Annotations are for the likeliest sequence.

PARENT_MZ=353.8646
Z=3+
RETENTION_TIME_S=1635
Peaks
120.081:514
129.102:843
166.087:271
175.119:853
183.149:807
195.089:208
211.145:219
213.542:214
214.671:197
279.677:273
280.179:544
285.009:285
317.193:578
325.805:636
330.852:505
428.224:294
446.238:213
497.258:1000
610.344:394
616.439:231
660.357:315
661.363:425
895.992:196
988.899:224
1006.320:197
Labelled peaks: 175.119 y1 | 317.193 y3 | 446.238 y4 | 428.224 y4-H2O
Possible sequences: {"LKAEATEAAR": "medium, 80%", "KKLEDEAAR": "very low, 5%", "anything else": "very low, 15%"}
Observed mass: 1058.572 Da

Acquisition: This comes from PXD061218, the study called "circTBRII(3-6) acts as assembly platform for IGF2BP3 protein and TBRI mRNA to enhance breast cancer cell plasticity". Biological source: Homo sapiens. The sample: strain: MDA-MB-231; material: cell lysate; extract: RNA pull-down with biotinylated antisense probe, on-bead tryptic digest. The protein sample was treated with trypsin for digestion. How were the spectra acquired? On Orbitrap Exploris 480, using HCD.